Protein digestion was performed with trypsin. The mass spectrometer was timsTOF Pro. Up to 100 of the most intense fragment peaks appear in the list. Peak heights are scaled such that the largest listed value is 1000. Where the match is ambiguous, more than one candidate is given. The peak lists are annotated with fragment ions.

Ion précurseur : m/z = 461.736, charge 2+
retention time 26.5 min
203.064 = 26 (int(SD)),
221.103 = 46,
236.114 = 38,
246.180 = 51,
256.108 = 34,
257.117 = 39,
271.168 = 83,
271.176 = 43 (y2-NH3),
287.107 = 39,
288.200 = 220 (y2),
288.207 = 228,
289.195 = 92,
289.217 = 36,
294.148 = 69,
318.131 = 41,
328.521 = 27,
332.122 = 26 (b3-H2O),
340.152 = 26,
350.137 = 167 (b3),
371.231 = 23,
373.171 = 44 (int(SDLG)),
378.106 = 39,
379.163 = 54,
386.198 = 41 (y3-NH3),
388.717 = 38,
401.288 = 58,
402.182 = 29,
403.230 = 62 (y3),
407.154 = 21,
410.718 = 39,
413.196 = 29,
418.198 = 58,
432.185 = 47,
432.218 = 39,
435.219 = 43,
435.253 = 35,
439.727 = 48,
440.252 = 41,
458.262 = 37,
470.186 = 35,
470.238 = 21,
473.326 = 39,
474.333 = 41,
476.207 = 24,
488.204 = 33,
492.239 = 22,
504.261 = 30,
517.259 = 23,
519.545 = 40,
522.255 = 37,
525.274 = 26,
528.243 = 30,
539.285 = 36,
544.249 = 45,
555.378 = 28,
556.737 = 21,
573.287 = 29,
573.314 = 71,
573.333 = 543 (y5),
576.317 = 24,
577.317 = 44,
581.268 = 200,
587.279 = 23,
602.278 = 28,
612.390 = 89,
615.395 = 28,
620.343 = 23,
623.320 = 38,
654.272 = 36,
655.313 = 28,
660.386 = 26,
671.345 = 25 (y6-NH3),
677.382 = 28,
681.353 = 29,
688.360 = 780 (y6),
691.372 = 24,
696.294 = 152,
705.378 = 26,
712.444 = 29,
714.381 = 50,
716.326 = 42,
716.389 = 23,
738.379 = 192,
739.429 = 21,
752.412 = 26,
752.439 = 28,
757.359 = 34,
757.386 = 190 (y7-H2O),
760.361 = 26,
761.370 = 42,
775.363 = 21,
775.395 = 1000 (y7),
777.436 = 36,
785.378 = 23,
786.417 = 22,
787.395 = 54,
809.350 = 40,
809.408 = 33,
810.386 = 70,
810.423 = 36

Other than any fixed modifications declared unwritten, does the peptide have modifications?
Nope.

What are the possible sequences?
* FSDLGDIR [firm, 99%]